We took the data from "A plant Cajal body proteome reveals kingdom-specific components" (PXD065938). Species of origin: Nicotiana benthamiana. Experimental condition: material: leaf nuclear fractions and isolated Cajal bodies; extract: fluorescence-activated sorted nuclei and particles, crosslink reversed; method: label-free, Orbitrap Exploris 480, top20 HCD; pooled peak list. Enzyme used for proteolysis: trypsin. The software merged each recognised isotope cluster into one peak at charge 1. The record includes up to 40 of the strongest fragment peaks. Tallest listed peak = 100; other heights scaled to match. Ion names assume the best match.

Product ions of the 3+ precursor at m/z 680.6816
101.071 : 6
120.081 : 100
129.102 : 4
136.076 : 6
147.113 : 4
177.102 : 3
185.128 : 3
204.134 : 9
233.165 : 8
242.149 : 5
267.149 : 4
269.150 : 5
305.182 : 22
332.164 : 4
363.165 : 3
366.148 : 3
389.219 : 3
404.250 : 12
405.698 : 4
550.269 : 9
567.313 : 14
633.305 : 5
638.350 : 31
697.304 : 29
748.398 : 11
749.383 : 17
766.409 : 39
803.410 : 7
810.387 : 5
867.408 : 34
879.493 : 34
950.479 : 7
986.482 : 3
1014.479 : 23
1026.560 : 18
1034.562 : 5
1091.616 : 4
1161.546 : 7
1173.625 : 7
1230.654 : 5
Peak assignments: 147.113 is y_1 +K, 204.134 is y_2 +G, 305.182 is y_3 +T, 404.250 is y_4 +V, 567.313 is y_5 +Y, 638.350 is y_6 +A, 766.409 is y_7 +Q, 879.493 is y_8 +I, 1026.560 is y_9 +F, 1173.625 is y_10 +F, 1230.654 is y_11 +G, 185.128 is b_2 +LA, 332.164 is b_3 +M(+15.99), 550.269 is b_5 +FA, 697.304 is b_6 +M(+15.99), 810.387 is b_7 +L, 867.408 is b_8 +G, 1014.479 is b_9 +F, 1161.546 is b_10 +F, 129.102 is y_1-H2O, 748.398 is y_7-H2O, 749.383 is y_7-NH3, 633.305 is b_6-CH4SO, 803.410 is b_8-CH4SO, 950.479 is b_9-CH4SO, 986.482 is a_9, 242.149 is internal IQ, 363.165 is internal QAY, 366.148 is internal AM(+15.99)F, 389.219 is internal FIQ, 101.071 is immonium Q, 120.081 is immonium F, 136.076 is immonium Y
Proposed peptide: LAM(+15.99)FAM(+15.99)LGFFIQAYVTGK
Posterior probability: 99%
Alternatives: none found
Modified residues: oxidation on M3 and oxidation on M6; Elemental formula: C97H146N20O24S2; Calculated monoisotopic mass: 2039.0260 Da; Bond coverage: 15 of 17; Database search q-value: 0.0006; Neutral mass: 2039.023 Da; Residues whose order the peaks leave open: L1-A2, F4-A5